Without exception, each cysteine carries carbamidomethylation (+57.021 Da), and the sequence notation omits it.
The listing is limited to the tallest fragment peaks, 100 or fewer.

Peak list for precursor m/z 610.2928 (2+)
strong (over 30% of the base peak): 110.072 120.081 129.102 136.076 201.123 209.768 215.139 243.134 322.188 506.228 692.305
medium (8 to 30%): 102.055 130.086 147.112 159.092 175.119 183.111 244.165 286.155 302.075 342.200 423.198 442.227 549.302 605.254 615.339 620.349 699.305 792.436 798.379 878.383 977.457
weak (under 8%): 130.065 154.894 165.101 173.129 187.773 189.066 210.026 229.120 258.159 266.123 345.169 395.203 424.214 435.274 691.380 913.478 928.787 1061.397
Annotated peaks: b2 at 243.134 | a2 at 215.139 | y4 at 506.228 | y5 at 692.305 | y1-H2O at 129.102 | y4-CH4SO at 442.227 | y1 at 147.112 | E immonium at 102.055 | y7 at 977.457 | b3 at 342.200 | y6 at 878.383 | y1-NH3 at 130.086 | W immonium at 159.092
Best candidate: IEVWWPM[+15.9949]DK (confidence 99%)
Modifications: oxidation on M7
Chemical formula: C58H82N12O15S
Calculated mass: 1218.5743 Da
Error: -2.7 ppm
Bond coverage: 5 of 8
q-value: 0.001
Measured neutral mass: 1218.571 Da

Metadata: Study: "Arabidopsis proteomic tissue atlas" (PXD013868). Sample organism: Arabidopsis thaliana. Sample details: strain: Columbia-0; genotype: wild type. Proteins were cut into peptides with trypsin. Measured on Q Exactive HF (HCD).